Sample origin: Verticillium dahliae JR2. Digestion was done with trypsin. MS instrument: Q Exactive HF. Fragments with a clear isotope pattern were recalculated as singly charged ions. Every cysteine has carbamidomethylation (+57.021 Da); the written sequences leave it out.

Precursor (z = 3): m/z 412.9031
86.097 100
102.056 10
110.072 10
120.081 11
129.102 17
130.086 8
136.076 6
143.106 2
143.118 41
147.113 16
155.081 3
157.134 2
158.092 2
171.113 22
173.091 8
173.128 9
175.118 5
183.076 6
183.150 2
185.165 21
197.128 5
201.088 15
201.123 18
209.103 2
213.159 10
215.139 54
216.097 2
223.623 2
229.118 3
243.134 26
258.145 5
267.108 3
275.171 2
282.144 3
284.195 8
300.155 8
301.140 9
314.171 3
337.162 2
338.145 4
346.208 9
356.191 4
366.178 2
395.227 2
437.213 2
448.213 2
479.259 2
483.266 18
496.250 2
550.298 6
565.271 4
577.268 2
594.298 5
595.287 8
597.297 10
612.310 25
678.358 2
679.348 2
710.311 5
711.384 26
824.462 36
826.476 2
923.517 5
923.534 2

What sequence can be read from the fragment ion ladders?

The precursor appears at m/z 412.9031 with charge 3+; its neutral mass is 1235.687 Da.

Beginning at water plus a proton (19.018), read the y ions from the C-terminus:
y1 147.113: +128.095 = K
y2 275.171: +128.058 = Q
y3 346.208: +71.037 = A
y4 483.266: +137.058 = H
y5 612.310: +129.044 = E
y6 711.384: +99.074 = V
y7 824.462: +113.078 = L/I
y8 923.534: +99.072 = V
Interval from the last y ion to the full peptide (MH+): 313.16 = a gap that this step does not resolve

Starting from a proton (1.007), the b series reads from the N-terminus:
b2 243.134: +242.127 = a gap that fits E + L/I, or K + N (order open)
b3 314.171: +71.037 = A

These steps get as far as <gap 242.127>AVLVEHAQK, leaving the gaps open. Mass does not tell L from I, so L stands for either.

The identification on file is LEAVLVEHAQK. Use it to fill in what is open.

Gap 242.127 -> LE (242.127)
Peptide mass: 1235.687 Da (calculated).

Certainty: 0.99
Peak identities: immonium L/I 86.10 | immonium E 102.06 | immonium H 110.07 | y1-H2O 129.10 | y1-NH3 130.09 | int. AV-CO 143.12 | y1 147.11 | int. AV 171.11 | int. EA-CO 173.09 | int. EA-H2O 183.08 | int. VL-CO 185.17 | int. EA 201.09 | int. VE-CO 201.12 | int. HA 209.10 | int. VL 213.16 | a2 215.14 | int. VE 229.12 | b2 243.13 | y2-NH3 258.15 | int. EH 267.11 | y2 275.17 | int. EAV-H2O 282.14 | int. AVL 284.20 | int. EAV 300.16 | b3 314.17 | int. HAQ 337.16 | int. EHA 338.15 | y3 346.21 | y6 2+ 356.19 | int. VEH 366.18 | b4-H2O 395.23 | int. VEHA 437.21 | int. LVEH 479.26 | y4 483.27 | y5-H2O 594.30 | y5-NH3 595.29 | y5 612.31 | y6 711.38 | y7 824.46 | y8 923.53